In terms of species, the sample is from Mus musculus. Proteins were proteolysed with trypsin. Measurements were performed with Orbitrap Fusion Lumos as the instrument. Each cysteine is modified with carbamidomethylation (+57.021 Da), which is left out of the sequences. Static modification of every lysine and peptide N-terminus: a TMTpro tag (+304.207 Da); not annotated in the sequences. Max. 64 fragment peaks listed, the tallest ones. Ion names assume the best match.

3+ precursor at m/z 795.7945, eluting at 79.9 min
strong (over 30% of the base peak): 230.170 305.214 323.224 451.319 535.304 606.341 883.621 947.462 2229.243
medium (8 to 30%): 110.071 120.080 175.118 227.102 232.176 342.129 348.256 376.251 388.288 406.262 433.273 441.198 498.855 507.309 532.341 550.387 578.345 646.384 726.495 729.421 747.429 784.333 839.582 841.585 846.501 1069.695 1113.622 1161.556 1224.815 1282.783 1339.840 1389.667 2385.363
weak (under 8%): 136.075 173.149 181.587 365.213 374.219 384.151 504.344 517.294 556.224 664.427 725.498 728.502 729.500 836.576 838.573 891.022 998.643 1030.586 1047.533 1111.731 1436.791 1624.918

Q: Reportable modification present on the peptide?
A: The answer is no.

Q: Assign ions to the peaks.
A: {"y1+ +K": 451.32, "y2+ +K": 883.62, "y3++ +L": 498.86, "y4+ +D": 1111.73, "y5+ +L": 1224.82, "y6+ +D": 1339.84, "b1+ +T": 406.26, "b2+ +E": 535.30, "b3+ +A": 606.34, "b6+ +PED": 947.46, "b8+ +VD": 1161.56, "b10+ +LD": 1389.67, "b2-H2O+": 517.29, "a2+": 507.31, "a3+": 578.35, "p+": 2385.36, "int. PED": 342.13, "int. PEDV": 441.20, "int. PEDVD": 556.22, "intact tag": 305.21}

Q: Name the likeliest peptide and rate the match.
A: TEAPEDVDLDLKK - 0.99

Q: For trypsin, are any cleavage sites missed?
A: Count: 1. Location: after K12.

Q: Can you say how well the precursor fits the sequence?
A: A theoretical m/z of 795.7946 puts the error at -0.2 ppm.

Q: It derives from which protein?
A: LIM domain and actin-binding protein 1 (Lima1, Q9ERG0), residues 563 to 575.